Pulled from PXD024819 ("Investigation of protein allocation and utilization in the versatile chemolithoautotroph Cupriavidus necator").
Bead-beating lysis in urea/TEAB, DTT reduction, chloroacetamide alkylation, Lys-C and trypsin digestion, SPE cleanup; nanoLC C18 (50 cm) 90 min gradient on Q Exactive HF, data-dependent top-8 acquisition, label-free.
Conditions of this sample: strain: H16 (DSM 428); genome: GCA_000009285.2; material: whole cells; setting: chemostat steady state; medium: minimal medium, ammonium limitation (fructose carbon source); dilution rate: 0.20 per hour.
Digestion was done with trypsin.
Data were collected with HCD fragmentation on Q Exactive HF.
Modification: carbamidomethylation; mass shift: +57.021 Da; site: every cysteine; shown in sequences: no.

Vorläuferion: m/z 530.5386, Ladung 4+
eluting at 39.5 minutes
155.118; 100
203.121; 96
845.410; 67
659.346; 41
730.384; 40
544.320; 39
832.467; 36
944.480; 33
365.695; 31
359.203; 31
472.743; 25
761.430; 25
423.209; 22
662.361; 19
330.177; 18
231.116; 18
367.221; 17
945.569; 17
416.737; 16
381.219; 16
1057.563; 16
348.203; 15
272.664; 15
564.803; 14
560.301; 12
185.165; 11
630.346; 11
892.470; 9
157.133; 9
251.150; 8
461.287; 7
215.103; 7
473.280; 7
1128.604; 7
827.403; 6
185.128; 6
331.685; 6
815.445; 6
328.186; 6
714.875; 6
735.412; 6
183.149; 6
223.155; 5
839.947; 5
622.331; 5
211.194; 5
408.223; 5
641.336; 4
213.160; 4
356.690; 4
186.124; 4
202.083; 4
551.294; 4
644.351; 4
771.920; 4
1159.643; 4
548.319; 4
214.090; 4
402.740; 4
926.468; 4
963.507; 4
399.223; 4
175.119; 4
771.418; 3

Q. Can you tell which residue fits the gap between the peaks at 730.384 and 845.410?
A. For a gap of 115.026, the match is aspartate (D), with residue mass 115.027.

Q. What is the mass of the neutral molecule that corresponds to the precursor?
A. Take the m/z, subtract 1.00728, multiply what remains by 4, and you get 2118.125 Da.

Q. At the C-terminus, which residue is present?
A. Arginine, written R.

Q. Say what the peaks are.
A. y1 175.119; y3 359.203; y5 544.320; y5^2 272.664; y6 659.346; y6^2 330.177; y7 730.384; y7^2 365.695; y8 845.410; y8^2 423.209; y9 944.480; y9^2 472.743; y10 1057.563; y11 1128.604; y11^2 564.803; y14^2 714.875; y15^2 771.418; y16^2 839.947; y16^3 560.301; y18^3 630.346; b2 231.116; b8 892.470; y6-H2O 641.336; y7-H2O^2 356.690; y8-H2O 827.403; y9-H2O 926.468; a2 203.121; int. AL-CO 157.133; int. AL 185.128; int. LV-CO 185.165; int. GK 186.124; int. SN 202.083; int. LV 213.160; int. VD 215.103; int. LH-CO 223.155; int. LH 251.150; int. LVD 328.186; int. PLH 348.203; int. ALVD 399.223; int. PLHI 461.287; int. PLHIS 548.319; int. PLHISN 662.361; y15^2 isotope 771.920

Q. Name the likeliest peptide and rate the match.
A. VMPLHISNVALVDAN[+0.9840]GKPSR, high

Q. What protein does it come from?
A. Large ribosomal subunit protein uL24 (rplX, Q0K630), residues 60 to 79.

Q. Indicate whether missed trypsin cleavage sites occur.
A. None present.